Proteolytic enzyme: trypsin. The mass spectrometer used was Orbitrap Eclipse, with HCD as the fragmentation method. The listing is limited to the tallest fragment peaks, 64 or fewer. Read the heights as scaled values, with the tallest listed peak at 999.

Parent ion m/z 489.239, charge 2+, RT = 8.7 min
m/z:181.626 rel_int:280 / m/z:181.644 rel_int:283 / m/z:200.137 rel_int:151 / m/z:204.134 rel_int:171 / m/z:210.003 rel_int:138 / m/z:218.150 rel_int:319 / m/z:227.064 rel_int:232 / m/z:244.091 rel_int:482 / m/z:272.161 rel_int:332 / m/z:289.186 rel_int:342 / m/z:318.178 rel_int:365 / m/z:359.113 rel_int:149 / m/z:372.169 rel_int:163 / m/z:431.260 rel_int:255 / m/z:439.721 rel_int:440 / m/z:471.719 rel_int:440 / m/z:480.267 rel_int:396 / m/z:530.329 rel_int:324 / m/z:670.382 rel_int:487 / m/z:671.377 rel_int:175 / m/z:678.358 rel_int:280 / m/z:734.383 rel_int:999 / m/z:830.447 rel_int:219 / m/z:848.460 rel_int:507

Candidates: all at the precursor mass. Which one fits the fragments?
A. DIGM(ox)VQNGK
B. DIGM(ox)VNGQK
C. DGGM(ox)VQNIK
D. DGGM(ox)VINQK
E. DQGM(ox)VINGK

Selected: E, DQGM(ox)VINGK. How many b and y ions match? 2 for A, 0 for B, 0 for C, 0 for D and 6 for E.

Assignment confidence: high, 99%
Fragment matches: 204.134 (y2), 318.178 (y3), 431.260 (y4), 530.329 (y5), 734.383 (y7), 244.091 (b2), 670.382 (y7-64), 227.064 (b2-17)